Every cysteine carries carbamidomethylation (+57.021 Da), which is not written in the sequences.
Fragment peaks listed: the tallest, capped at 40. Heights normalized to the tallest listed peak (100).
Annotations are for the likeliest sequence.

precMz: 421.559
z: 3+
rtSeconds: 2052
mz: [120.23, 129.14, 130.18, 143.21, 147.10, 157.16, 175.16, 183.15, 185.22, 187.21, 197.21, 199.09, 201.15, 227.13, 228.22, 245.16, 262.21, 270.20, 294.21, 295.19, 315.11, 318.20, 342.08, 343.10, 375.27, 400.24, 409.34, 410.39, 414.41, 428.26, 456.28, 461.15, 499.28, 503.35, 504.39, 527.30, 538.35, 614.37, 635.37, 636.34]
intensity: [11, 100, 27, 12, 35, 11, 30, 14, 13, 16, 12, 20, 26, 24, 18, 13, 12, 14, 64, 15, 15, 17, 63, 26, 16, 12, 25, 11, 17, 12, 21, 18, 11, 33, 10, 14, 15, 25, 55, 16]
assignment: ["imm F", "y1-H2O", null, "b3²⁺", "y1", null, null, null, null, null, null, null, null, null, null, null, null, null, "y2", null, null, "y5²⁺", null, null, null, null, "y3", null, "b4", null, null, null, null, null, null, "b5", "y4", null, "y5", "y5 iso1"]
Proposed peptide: VKGEITPEDFK (confidence 99%)
Chemical formula: C57H91N13O19; Calculated monoisotopic mass: 1261.6554 Da; Matched intensity: 41%; Bond coverage: 8 of 10; Protein: Dihydroxy-acid dehydratase (ilvD, A0AAC9D341); Position in protein: 172-182; Observed mass: 1261.655 Da

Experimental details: The sample was taken from Flavobacterium sp. 316. Sample conditions: strain: DSM2064 (UW101); treatment: phosphate replete; dose: 1.4 mM KH2PO4; medium: Minimal A medium with glucose. enzyme=trypsin. The instrument in this experiment was Orbitrap Fusion ETD. Fragment masses are of low resolution, good to about 0.5 m/z.